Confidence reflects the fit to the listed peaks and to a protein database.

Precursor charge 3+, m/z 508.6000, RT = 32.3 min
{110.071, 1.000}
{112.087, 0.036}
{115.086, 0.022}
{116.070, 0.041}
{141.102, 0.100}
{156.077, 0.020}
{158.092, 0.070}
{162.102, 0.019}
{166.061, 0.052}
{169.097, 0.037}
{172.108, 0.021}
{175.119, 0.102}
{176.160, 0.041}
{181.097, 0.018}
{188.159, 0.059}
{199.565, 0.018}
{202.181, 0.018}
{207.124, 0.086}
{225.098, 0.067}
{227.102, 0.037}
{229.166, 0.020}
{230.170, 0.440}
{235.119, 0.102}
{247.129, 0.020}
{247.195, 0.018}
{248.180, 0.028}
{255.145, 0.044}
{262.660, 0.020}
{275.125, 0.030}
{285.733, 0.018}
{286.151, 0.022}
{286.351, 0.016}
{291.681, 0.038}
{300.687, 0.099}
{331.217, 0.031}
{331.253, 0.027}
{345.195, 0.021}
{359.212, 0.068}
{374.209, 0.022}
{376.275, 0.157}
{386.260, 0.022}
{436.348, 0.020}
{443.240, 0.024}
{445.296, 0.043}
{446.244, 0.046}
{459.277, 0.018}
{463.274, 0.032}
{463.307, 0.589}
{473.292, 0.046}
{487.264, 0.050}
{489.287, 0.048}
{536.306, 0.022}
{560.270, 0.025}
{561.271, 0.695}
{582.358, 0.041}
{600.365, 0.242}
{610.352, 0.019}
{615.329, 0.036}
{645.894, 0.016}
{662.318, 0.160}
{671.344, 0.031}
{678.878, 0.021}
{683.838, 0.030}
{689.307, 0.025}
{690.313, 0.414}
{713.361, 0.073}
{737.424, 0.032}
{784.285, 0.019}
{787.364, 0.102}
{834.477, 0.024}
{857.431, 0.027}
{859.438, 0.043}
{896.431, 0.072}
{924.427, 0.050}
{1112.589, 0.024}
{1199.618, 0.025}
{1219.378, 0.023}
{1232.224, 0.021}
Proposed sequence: (tmt)-ESDEPHHSK(tmt)
Match confidence: very high, 99%
Precursor error: +0.0 ppm
Intensity explained: 74%
Bond coverage: 8 of 8
From protein: Coiled-coil domain-containing protein 50 (CCDC50, Q8IVM0)
Location: 251-259
Organism: Homo sapiens
Measured neutral mass: 1522.778 Da
Identified fragments: 110.07 [imm. H]; 561.27 [b3]; 463.31 [y2]; 230.17 [cleaved tag]; 690.31 [b4]; 600.37 [y3]; 662.32 [a4]; 376.28 [y1]; 235.12 [PH internal]; 787.36 [b5]; 300.69 [y3++]; 207.12 [PH-CO internal]; 896.43 [a6]; 359.21 [b1]; 225.10 [HS internal]; 924.43 [b6]; 446.24 [b2]; 445.30 [y2-H2O]; 582.36 [y3-H2O]; 291.68 [y3-H2O++]; 227.10 [EP internal]; 737.42 [y4]; 331.22 [a1]; 275.13 [HH internal]; 834.48 [y5]; 247.13 [HH-CO internal]

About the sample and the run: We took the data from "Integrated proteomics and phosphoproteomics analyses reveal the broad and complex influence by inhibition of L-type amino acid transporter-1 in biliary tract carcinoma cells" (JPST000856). Organism of origin: Homo sapiens. Experimental condition: strain: KKU-213; material: biliary tract cancer cells; extract: whole proteome. Proteolysis was carried out with trypsin. Spectrometer: Q Exactive.